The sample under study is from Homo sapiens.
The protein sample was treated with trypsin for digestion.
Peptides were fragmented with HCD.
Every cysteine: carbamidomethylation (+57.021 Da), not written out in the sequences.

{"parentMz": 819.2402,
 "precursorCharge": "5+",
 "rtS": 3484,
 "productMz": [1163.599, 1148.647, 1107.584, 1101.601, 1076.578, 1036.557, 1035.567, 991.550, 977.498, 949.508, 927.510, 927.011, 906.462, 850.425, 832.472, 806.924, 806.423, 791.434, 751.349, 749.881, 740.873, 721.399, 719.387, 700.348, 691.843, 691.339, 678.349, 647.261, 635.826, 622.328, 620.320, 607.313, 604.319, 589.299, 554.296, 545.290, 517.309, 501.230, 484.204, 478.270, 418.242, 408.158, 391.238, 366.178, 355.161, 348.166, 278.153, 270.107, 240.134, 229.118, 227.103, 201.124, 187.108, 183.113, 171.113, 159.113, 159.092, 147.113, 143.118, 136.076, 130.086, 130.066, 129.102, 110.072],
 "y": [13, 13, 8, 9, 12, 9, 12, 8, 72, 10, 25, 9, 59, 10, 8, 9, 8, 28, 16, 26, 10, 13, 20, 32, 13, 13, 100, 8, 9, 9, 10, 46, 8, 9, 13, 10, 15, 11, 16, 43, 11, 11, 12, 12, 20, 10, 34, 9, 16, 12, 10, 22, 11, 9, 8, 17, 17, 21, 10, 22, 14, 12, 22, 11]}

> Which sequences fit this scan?
EVHKQVVESAYEVIKLKGYTSWAIGLSVADLAESIMK
Confidence in the match: firm, 99%

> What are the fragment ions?
147.11,y1
278.15,y2
391.24,y3
478.27,y4
607.31,y5
678.35,y6
791.43,y7
906.46,y8
977.50,y9
1163.60,y11
229.12,b2
366.18,b3
622.33,b5
721.40,b6
949.51,b8
1107.58,b10
554.30,b10++
635.83,b11++
700.35,b12++
749.88,b13++
806.42,b14++
927.01,b16++
129.10,y1-H2O
130.09,y1-NH3
589.30,y5-H2O
348.17,b3-H2O
604.32,b5-H2O
545.29,b10-H2O++
691.34,b12-H2O++
740.87,b13-H2O++
201.12,a2
143.12,internal IG-CO
159.11,internal SV-CO
171.11,internal IG
187.11,internal SV
110.07,H immonium
136.08,Y immonium
159.09,W immonium
691.84,b12-H2O++ 13C
806.92,b14++ 13C

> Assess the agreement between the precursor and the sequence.
Error -0.2 ppm vs. calculated m/z 819.2403.

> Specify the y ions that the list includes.
y1, y2, y3, y4, y5, y6, y7, y8, y9 and y11.